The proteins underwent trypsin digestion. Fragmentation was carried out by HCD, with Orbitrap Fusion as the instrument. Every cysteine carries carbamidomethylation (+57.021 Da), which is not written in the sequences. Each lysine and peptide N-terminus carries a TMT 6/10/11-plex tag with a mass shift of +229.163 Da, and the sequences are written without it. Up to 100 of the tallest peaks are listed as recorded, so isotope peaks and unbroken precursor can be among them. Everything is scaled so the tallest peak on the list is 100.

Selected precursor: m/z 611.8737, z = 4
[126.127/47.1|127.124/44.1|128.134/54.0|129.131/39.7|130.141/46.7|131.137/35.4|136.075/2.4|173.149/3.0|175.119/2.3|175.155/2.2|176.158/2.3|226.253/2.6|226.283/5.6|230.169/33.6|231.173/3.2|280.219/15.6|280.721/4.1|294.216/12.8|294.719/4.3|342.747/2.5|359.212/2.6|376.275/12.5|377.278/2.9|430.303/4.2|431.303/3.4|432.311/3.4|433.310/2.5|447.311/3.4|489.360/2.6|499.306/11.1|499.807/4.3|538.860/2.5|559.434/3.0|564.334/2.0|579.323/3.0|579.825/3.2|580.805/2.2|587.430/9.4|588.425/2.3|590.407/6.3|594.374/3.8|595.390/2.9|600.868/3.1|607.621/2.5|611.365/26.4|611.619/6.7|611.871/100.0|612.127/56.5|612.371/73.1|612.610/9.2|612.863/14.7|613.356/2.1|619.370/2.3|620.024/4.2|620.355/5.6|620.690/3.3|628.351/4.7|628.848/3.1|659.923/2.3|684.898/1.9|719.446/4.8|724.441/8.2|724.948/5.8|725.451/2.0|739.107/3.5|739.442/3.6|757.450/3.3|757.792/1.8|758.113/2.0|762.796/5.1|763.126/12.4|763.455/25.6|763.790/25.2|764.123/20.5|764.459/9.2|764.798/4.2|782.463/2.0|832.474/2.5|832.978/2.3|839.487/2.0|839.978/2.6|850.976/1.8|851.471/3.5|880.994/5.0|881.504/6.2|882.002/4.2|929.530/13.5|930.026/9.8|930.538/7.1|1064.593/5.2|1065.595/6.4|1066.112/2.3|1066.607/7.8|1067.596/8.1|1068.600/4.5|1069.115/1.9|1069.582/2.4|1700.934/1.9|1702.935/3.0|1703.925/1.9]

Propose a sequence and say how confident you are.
{"KPPTDEELKETIK": "99%"}

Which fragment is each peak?
tag reporter (126.127), tag reporter (127.124), tag reporter (128.134), tag reporter (129.131), tag reporter (130.141), tag reporter (131.137), whole tag (230.169), whole tag isotope (231.173), b1++ (294.216), b1++ isotope (294.719), b2++ (342.747), y1+ (376.275), y1+ isotope (377.278), y2+ (489.360), b5++ (499.306), b5++ isotope (499.807), y5++ (538.860), a1+ (559.434), b1+ (587.430), y3+ (590.407), y6++ (595.390), p-NH3++++ (607.621), p++++ (611.871), p++++ isotope (612.127), y12+++ (620.024), y12+++ isotope (620.355), y12+++ 2nd isotope (620.690), b7++ (628.351), b7++ isotope (628.848), y7++ (659.923), b8++ (684.898), y4+ (719.446), y8++ (724.441), y8++ isotope (724.948), y8++ 2nd isotope (725.451), y10++ (832.474), y10++ isotope (832.978), y11++ (880.994), y12++ (929.530), y12++ isotope (930.026)

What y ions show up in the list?
y1, y2, y3, y4, y5, y6, y7, y8, y10, y11 and y12.

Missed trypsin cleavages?
Missed cleavages: 1; C-terminal to K9.